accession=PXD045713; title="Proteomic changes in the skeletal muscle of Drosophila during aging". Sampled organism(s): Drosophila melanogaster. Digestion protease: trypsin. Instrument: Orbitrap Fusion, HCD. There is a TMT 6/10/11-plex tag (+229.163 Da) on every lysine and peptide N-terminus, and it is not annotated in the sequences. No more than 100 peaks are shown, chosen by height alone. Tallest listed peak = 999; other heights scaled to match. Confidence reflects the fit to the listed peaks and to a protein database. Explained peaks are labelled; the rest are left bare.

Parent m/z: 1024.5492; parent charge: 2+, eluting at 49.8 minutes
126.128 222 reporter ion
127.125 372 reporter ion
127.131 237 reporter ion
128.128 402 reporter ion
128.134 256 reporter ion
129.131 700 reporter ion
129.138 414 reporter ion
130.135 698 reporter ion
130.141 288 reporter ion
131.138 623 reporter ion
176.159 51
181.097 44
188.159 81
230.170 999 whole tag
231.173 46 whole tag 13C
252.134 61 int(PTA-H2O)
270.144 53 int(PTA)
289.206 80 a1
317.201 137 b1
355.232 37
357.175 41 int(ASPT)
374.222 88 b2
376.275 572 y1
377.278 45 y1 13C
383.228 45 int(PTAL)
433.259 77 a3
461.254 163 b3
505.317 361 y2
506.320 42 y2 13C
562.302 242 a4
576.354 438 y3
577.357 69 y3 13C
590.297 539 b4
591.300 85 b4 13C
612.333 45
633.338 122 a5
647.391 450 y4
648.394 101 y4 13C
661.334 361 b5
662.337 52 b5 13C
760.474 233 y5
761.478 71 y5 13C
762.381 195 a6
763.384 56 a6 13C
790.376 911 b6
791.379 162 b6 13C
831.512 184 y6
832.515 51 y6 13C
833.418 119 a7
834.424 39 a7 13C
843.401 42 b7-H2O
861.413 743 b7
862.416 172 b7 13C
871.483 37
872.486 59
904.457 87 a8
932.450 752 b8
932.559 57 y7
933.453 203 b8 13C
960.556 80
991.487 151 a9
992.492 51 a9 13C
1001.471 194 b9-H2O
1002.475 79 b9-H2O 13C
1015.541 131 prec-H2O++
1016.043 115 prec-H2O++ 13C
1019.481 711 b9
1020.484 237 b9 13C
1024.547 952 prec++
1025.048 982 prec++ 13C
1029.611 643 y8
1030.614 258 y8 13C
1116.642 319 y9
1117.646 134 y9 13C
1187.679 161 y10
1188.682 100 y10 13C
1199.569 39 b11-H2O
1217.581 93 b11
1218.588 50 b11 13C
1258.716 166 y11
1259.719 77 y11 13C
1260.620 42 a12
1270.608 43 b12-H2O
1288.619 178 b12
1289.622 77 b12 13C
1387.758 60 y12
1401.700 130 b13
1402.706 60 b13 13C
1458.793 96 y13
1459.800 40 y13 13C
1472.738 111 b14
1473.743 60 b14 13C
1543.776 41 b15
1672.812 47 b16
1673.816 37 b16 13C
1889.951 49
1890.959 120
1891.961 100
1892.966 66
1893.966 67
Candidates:
  SGSEAEAASPTALAAEK [confident, 99%]
Formula: C81[13C]8H148N20[15N]2O32; Calculated monoisotopic mass: 2047.0839 Da; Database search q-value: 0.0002; Protein: UBX domain-containing protein 4 (anon-WO0172774.24, Q9Y114); Location: 211-227; Neutral mass: 2047.084 Da; Residues the ladder does not order: none